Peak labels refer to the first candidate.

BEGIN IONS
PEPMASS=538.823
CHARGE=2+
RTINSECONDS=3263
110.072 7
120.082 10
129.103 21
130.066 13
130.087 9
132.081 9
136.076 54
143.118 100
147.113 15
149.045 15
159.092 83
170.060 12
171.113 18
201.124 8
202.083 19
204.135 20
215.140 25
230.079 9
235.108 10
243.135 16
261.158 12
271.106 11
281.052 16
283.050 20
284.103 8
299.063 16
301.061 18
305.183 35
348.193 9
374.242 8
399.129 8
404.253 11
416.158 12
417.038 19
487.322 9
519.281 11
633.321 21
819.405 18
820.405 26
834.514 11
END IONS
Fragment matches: 147.113 -> y1, 261.158 -> y2, 374.242 -> y3, 487.322 -> y4, 834.514 -> y7, 243.135 -> b2, 129.103 -> y1-H2O, 130.087 -> y1-NH3, 215.140 -> a2, 348.193 -> internal YAI, 136.076 -> immonium Y
Matches:
- LEYAILLNK, probability 0.99
Chemical formula: C51H85N11O14
Backbone bonds with an ion: 5 of 8
Taxon: Saccharomyces cerevisiae
Measured neutral mass: 1075.631 Da
Residues the ladder does not order: L1-E2, Y3-I5

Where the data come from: The biological material was derived from Saccharomyces cerevisiae. Sample conditions: material: mitochondria; genotype: fmp40 deletion; method: Orbitrap Exploris 480, DDA positive mode. Digestion protease: trypsin. MS/MS fragmentation: HCD.